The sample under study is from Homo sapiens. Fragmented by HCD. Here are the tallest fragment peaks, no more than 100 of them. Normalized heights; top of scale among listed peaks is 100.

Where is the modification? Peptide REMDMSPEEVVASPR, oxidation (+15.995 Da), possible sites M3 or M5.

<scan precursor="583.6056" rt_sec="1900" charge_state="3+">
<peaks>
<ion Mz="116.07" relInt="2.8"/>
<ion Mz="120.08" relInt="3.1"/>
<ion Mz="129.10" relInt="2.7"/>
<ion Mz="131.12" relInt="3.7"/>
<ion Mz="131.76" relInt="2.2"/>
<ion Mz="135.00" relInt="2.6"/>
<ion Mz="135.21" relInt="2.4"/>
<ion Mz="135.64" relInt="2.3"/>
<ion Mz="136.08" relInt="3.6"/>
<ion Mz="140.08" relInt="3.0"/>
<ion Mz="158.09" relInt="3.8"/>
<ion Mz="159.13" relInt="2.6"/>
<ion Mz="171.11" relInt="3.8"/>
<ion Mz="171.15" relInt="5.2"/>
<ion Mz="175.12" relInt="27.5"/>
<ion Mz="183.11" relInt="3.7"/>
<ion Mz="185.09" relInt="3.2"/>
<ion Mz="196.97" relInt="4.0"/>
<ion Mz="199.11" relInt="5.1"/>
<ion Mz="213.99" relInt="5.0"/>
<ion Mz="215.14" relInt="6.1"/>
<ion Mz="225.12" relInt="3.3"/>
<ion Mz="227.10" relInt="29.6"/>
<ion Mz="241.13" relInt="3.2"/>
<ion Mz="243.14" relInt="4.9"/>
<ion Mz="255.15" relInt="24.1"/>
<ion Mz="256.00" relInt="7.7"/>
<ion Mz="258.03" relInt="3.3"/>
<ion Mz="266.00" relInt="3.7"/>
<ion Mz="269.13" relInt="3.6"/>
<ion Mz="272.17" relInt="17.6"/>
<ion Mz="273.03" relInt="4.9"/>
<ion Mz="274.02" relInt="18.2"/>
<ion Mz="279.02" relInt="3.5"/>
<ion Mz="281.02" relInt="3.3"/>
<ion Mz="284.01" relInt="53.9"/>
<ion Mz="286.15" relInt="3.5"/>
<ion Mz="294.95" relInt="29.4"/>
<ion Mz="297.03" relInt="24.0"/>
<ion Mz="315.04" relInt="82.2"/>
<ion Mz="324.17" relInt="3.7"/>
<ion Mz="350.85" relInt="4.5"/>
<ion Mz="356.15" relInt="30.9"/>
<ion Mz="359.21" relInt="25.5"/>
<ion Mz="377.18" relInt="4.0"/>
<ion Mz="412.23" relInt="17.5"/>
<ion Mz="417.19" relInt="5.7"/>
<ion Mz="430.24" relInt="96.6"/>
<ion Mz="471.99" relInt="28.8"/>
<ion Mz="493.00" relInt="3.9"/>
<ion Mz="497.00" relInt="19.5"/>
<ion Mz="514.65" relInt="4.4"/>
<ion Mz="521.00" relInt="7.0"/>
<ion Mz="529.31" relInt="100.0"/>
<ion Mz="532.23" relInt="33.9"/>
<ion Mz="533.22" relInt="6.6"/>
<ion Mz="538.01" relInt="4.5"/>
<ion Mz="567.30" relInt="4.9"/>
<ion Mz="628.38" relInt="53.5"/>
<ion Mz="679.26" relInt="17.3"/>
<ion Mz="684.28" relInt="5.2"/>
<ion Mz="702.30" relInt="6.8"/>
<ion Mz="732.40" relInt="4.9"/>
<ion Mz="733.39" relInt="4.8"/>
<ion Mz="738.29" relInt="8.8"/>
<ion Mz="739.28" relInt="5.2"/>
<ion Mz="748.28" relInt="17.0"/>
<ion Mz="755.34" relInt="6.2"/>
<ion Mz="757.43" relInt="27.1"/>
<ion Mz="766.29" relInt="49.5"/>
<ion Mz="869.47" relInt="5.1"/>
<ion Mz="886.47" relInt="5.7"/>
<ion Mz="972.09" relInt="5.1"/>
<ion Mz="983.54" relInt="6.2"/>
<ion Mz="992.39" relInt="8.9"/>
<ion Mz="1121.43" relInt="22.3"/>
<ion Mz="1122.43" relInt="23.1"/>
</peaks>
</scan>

ion(s): b3 at 417.19 and b4 at 532.23 | fits: M5 | does not fit: M3. The peptide is REMDM[Oxidation]SPEEVVASPR; the site is M5.

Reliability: very strong
Ions assigned: [(175.12, "y1"), (272.17, "y2"), (359.21, "y3"), (430.24, "y4"), (529.31, "y5"), (628.38, "y6"), (757.43, "y7"), (886.47, "y8"), (286.15, "b2"), (417.19, "b3"), (532.23, "b4"), (679.26, "b5"), (766.29, "b6"), (992.39, "b8"), (1121.43, "b9"), (158.09, "y1-17"), (255.15, "y2-17"), (412.23, "y4-18"), (269.13, "b2-17"), (702.30, "b6-64"), (748.28, "b6-18"), (738.29, "a6"), (171.11, "int. VA"), (185.09, "int. SP"), (199.11, "int. PE-28"), (227.10, "int. PE"), (356.15, "int. PEE"), (1122.43, "b9 13C")]